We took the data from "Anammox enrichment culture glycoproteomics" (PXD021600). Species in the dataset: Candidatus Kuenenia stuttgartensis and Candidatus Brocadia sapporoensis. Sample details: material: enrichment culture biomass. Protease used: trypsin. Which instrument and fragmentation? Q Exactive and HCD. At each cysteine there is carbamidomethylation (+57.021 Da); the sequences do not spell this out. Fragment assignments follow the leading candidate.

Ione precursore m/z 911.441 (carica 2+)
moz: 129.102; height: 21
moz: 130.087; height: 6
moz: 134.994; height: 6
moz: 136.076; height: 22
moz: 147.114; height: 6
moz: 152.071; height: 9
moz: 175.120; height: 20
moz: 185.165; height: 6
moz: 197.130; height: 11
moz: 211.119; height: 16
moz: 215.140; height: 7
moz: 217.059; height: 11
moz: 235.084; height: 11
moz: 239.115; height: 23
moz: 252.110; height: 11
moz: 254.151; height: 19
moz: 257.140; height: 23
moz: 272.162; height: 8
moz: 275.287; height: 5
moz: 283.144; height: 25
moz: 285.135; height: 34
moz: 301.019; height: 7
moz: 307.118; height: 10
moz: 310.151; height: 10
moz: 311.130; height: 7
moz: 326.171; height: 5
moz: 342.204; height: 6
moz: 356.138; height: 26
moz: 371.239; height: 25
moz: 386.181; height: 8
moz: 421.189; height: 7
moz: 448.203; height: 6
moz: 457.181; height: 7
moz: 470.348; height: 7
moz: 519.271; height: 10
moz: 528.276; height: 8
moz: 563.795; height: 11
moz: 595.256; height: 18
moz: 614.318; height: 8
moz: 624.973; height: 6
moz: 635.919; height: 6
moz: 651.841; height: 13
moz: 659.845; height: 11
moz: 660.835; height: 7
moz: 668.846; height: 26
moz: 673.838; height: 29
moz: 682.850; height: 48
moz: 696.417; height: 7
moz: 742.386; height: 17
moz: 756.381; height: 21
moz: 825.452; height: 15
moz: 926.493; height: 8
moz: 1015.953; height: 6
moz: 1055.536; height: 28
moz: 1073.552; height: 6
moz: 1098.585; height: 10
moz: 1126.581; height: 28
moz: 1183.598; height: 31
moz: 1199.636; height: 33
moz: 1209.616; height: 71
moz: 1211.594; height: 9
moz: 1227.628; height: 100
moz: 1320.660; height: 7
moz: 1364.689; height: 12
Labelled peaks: 311.130: y2, 595.256: y4, 215.140: b2, 371.239: b3, 696.417: b6, 825.452: b7, 926.493: b8, 1055.536: b9, 528.276: b9^2, 1126.581: b10, 563.795: b10^2, 1227.628: b11, 614.318: b11^2, 1364.689: b12, 682.850: b12^2, 756.381: b13^2, 197.130: b2-H2O, 519.271: b9-H2O^2, 1209.616: b11-H2O, 673.838: b12-H2O^2, 1098.585: a10, 1199.636: a11, 211.119: int(TH-CO), 239.115: int(TH), 257.140: int(HF-CO), 285.135: int(HF), 310.151: int(ATH), 326.171: int(PVE), 448.203: int(HFY), 136.076: imm Y
Top candidate: LTRPVEETEATHFYE
Match probability: 99%
Elemental formula: C81H120N20O28
Monoisotopic mass: 1820.8581 Da